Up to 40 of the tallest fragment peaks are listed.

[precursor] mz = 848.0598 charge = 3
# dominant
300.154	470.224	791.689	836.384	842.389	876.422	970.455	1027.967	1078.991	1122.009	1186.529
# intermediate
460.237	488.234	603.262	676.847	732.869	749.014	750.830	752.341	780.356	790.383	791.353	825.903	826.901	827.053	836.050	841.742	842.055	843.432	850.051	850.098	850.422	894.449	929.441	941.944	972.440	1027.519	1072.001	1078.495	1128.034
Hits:
- AVESTDGMTADWVHLPYDFLM(+15.99)K	99%
Modifications: oxidation on M21 | Monoisotopic mass: 2541.1556 Da | Error: +0.8 ppm | Intensity explained: 71% | Bond coverage: 12 of 21 | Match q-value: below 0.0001 | Neutral mass: 2541.158 Da | Residues the ladder does not order: A1-V2, W12-H14, P16-K22
Explained peaks: 929.441 y7, 732.869 y11 2+, 790.383 y12 2+ +D, 825.903 y13 2+ +A, 876.422 y14 2+ +T, 941.944 y15 2+ +M, 970.455 y16 2+ +G, 1027.967 y17 2+ +D, 1078.495 y18 2+ +T, 1122.009 y19 2+ +S, 1186.529 y20 2+ +E, 791.353 y20 3+, 300.154 b3 +AVE, 488.234 b5 +ST, 603.262 b6 +D, 750.830 b14 2+, 470.224 b5-H2O, 460.237 a5, 842.055 precursor-H2O 3+, 842.389 precursor-NH3 3+, 791.689 y20 3+ iso1, 1078.991 y18 2+ iso1

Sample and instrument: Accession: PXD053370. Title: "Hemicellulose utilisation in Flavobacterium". Sample: Flavobacterium sp. F52. Recorded for this sample: material: whole cells; medium: minimal A medium with glucose. Protease for the digest: trypsin. Mass spectrometer used: Orbitrap Fusion.